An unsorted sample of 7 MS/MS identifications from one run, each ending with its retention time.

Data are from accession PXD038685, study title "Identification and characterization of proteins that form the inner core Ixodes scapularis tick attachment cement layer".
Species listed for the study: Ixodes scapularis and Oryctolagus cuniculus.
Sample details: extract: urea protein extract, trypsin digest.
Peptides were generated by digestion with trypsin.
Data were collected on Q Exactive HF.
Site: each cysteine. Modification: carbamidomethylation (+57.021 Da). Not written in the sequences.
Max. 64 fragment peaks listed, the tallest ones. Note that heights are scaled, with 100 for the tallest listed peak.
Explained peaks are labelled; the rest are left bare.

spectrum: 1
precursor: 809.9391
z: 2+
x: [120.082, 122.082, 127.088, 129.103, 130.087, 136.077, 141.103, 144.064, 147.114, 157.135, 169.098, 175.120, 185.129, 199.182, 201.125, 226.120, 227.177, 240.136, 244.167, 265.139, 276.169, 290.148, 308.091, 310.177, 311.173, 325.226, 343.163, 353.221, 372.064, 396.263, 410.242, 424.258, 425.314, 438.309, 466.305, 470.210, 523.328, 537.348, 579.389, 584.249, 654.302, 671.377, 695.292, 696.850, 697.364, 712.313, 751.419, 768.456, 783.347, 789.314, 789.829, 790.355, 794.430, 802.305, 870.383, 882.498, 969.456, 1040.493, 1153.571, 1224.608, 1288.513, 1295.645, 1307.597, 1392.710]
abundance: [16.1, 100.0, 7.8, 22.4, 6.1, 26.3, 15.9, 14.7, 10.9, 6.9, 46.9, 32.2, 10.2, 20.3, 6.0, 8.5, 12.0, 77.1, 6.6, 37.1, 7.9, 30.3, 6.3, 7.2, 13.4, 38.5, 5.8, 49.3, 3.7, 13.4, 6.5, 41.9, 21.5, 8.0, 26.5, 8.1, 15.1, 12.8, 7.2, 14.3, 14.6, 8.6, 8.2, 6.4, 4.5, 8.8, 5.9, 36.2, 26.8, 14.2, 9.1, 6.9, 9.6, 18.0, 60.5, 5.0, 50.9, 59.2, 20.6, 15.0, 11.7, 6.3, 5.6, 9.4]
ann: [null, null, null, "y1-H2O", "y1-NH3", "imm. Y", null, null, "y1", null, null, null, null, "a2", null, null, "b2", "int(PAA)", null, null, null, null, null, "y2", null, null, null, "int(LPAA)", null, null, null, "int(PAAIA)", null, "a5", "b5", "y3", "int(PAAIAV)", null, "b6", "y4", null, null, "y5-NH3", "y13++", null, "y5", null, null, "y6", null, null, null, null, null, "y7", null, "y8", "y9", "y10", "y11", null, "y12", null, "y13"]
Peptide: ILPAAIAVSAQNCYK (confidence 99%)
RT: 82.3 min

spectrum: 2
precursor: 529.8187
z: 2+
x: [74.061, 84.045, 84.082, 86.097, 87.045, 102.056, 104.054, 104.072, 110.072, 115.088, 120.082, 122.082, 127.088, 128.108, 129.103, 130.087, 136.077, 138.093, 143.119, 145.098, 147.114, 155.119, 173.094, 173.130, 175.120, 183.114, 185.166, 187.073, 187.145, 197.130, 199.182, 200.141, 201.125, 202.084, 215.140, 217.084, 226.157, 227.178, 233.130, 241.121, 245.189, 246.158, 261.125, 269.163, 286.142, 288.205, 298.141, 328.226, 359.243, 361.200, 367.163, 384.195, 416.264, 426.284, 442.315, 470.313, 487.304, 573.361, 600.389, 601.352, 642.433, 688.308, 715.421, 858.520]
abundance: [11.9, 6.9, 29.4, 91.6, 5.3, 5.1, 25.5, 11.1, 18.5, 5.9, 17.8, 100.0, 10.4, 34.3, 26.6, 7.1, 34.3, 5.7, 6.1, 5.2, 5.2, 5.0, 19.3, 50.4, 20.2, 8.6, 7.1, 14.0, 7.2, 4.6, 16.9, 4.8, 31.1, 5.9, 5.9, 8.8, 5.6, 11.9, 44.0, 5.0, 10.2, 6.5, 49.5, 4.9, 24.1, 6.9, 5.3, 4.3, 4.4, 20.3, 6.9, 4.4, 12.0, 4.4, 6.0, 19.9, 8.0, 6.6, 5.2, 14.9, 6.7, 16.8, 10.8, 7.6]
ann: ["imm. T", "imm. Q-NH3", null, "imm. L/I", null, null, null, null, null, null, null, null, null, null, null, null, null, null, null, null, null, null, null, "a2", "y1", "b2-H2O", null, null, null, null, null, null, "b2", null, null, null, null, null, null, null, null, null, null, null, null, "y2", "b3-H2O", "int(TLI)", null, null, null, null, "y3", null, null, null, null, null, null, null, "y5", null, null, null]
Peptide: VTDTLIQLR (confidence 99%)
RT: 80.4 min

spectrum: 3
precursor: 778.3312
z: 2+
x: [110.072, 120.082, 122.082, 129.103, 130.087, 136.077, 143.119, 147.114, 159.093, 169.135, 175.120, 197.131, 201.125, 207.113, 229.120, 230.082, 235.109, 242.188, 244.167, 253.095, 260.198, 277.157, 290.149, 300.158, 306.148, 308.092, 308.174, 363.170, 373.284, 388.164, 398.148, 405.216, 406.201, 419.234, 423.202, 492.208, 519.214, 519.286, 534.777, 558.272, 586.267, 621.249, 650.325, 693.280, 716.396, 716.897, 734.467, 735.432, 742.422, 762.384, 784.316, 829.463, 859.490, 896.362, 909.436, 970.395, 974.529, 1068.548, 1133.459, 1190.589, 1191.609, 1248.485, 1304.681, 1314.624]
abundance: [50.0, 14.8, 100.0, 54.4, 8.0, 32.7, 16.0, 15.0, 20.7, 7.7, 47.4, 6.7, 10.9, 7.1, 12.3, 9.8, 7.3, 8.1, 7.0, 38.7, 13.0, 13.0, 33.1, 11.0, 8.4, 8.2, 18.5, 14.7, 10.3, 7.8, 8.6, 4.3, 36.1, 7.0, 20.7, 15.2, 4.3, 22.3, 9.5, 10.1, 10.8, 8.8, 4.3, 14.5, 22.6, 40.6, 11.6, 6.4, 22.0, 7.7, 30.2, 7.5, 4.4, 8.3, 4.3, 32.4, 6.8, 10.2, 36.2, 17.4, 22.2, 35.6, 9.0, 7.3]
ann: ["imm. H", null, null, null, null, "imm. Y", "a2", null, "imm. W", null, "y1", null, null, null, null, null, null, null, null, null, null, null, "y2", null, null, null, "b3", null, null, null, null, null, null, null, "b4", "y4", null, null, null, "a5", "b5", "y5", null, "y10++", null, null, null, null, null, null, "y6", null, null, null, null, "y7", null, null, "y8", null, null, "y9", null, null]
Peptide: GLHDYWYESDDR (confidence 99%)
RT: 74.5 min

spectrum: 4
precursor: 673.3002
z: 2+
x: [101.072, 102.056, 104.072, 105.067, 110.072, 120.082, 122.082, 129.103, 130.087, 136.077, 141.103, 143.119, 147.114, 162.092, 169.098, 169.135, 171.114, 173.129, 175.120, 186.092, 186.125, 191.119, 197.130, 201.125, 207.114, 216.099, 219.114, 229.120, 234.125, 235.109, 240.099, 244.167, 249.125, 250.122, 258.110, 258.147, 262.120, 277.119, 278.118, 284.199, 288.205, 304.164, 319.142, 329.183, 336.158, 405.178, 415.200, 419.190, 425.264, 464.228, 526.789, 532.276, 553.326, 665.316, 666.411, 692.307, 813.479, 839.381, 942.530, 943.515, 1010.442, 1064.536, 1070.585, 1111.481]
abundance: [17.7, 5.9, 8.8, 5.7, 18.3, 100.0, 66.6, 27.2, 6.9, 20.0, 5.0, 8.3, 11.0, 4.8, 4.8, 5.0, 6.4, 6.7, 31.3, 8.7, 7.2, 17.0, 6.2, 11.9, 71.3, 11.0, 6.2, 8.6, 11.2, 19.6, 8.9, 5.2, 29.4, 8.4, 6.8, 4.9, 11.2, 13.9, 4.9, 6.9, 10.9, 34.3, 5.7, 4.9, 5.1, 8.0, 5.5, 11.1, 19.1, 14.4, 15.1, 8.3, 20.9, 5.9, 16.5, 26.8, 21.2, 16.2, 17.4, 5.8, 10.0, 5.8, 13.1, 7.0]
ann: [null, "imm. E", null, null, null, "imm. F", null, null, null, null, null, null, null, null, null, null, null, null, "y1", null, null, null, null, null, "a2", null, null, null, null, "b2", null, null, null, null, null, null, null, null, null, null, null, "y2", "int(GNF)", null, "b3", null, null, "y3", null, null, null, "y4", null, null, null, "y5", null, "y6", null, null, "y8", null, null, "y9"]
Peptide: SFTGNFCIDER (confidence 99%)
Probable second peptide in the scan: FEQEFLQHIR (2+), giving 277.119 [b2], 288.205 [y2], 405.178 [b3], 425.264 [y3], 553.326 [y4], 666.411 [y5], 813.479 [y6], 1070.585 [y8]
RT: 78.7 min

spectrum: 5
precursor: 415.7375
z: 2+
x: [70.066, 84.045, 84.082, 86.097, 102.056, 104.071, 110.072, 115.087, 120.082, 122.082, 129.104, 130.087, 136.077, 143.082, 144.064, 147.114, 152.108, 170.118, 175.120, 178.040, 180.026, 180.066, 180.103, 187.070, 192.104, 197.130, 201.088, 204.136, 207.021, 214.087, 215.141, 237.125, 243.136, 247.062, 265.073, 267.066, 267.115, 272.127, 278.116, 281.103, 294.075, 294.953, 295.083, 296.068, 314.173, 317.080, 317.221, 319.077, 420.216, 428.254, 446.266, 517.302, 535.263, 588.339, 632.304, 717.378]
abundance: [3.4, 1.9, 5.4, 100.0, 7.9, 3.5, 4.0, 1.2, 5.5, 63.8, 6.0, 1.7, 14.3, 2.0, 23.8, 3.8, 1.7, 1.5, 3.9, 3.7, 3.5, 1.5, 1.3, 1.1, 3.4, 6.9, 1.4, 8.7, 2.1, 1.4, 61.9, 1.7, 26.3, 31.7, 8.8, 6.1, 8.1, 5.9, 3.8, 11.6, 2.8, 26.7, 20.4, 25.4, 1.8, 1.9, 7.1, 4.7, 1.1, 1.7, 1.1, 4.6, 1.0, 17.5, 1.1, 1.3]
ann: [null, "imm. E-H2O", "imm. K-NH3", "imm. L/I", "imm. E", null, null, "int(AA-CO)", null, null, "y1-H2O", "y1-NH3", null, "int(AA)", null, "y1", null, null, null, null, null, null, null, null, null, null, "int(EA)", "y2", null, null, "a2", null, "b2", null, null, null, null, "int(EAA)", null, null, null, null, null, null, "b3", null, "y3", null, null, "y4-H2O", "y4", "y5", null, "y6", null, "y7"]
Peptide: LEAAELGK (confidence 99%)
RT: 48.4 min

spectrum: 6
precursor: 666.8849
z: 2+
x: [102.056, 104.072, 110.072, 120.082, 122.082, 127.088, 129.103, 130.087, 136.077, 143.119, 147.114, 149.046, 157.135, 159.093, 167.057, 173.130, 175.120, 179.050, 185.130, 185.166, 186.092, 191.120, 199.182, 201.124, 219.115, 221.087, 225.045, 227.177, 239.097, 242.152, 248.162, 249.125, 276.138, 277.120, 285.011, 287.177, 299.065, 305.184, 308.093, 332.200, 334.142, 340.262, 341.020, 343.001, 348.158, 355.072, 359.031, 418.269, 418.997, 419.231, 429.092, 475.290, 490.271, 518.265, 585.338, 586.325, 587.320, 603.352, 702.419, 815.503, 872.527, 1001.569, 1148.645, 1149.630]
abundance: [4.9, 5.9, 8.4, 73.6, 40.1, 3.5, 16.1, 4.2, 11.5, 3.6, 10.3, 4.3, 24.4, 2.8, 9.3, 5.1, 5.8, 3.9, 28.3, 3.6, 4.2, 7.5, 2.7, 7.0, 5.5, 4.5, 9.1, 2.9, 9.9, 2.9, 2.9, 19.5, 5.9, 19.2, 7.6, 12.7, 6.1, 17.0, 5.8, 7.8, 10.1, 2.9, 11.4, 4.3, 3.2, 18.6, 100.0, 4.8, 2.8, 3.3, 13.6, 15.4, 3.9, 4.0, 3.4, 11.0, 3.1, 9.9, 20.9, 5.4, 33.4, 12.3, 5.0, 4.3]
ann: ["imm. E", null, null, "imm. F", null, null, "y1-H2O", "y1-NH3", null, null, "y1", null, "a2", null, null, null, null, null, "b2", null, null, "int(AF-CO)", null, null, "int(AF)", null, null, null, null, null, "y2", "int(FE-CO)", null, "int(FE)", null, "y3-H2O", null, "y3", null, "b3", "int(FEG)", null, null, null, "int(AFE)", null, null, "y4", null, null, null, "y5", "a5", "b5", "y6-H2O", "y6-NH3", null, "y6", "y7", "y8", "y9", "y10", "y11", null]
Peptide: IAFEGLVQGIGTK (confidence 99%)
RT: 95.5 min

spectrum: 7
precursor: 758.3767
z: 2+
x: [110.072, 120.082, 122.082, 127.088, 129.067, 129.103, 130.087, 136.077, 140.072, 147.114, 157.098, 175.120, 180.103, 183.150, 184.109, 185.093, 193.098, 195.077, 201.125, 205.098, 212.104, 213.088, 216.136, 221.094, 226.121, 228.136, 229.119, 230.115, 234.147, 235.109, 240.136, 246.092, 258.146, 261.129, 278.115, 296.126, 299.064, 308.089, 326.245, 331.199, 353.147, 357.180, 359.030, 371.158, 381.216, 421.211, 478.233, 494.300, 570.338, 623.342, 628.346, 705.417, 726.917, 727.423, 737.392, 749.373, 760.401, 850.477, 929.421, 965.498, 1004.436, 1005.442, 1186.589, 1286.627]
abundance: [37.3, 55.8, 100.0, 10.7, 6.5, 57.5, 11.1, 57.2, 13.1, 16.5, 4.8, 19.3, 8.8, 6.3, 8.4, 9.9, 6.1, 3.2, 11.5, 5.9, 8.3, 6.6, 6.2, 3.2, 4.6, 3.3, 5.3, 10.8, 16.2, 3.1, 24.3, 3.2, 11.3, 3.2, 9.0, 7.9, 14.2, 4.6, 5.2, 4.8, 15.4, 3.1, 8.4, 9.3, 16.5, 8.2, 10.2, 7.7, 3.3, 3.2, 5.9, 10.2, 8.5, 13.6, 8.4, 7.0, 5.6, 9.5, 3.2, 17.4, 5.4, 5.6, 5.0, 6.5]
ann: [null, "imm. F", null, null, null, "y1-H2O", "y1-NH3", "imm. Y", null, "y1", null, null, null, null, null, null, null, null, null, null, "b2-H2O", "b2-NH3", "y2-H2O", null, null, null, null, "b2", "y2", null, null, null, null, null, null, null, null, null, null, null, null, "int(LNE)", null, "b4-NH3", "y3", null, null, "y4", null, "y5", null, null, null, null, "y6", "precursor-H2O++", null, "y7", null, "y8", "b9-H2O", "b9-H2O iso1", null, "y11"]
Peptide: QTTGYDLNELFSK (confidence 99%)
RT: 94.5 min